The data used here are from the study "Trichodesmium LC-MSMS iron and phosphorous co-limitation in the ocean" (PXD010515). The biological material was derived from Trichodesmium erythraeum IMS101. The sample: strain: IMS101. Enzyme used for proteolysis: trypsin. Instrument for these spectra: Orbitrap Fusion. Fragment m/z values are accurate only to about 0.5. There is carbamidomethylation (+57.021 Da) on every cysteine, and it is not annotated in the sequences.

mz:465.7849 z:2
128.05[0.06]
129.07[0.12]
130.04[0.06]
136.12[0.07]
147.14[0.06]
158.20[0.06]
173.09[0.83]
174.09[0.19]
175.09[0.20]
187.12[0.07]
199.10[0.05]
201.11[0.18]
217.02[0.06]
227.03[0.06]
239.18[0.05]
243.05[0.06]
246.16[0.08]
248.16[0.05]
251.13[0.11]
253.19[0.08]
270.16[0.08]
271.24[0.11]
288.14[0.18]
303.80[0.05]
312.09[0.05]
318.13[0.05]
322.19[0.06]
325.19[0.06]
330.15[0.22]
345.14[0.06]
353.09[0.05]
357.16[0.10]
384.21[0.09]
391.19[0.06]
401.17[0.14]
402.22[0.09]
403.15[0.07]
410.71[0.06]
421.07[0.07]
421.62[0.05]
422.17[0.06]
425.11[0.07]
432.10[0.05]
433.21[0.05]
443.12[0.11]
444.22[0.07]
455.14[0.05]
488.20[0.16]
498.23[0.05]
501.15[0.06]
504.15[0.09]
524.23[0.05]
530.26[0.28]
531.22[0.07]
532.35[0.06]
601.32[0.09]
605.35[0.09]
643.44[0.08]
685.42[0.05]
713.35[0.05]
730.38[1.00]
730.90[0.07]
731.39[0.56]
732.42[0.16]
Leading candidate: SISIELIR
Estimated probability: 99%
PTMs: none; Molecular formula: C41H75N11O13; Theoretical neutral mass: 929.5546 Da; Mass error: +0.7 ppm; Cleavages seen: 3 of 7; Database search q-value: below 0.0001; Protein's organism: Trichodesmium erythraeum; Observed mass: 929.555 Da; Residues the ladder does not order: S1-I2, I4-I7
Matched peaks:
128.05[0.06] (unassigned)
129.07[0.12] (unassigned)
130.04[0.06] (unassigned)
136.12[0.07] (unassigned)
147.14[0.06] (unassigned)
158.20[0.06] (unassigned)
173.09[0.83] (a2)
174.09[0.19] (unassigned)
175.09[0.20] (y1)
187.12[0.07] (unassigned)
199.10[0.05] (unassigned)
201.11[0.18] (b2)
217.02[0.06] (unassigned)
227.03[0.06] (unassigned)
239.18[0.05] (unassigned)
243.05[0.06] (unassigned)
246.16[0.08] (unassigned)
248.16[0.05] (unassigned)
251.13[0.11] (unassigned)
253.19[0.08] (unassigned)
270.16[0.08] (unassigned)
271.24[0.11] (unassigned)
288.14[0.18] (b3 or y2)
303.80[0.05] (unassigned)
312.09[0.05] (unassigned)
318.13[0.05] (unassigned)
322.19[0.06] (unassigned)
325.19[0.06] (unassigned)
330.15[0.22] (unassigned)
345.14[0.06] (unassigned)
353.09[0.05] (unassigned)
357.16[0.10] (unassigned)
384.21[0.09] (y3-NH3)
391.19[0.06] (unassigned)
401.17[0.14] (b4 or y3)
402.22[0.09] (unassigned)
403.15[0.07] (unassigned)
410.71[0.06] (unassigned)
421.07[0.07] (unassigned)
421.62[0.05] (unassigned)
422.17[0.06] (unassigned)
425.11[0.07] (unassigned)
432.10[0.05] (unassigned)
433.21[0.05] (unassigned)
443.12[0.11] (unassigned)
444.22[0.07] (unassigned)
455.14[0.05] (unassigned)
488.20[0.16] (unassigned)
498.23[0.05] (unassigned)
501.15[0.06] (unassigned)
504.15[0.09] (unassigned)
524.23[0.05] (unassigned)
530.26[0.28] (y4 or b5)
531.22[0.07] (unassigned)
532.35[0.06] (unassigned)
601.32[0.09] (unassigned)
605.35[0.09] (unassigned)
643.44[0.08] (y5)
685.42[0.05] (unassigned)
713.35[0.05] (y6-NH3)
730.38[1.00] (y6)
730.90[0.07] (unassigned)
731.39[0.56] (unassigned)
732.42[0.16] (unassigned)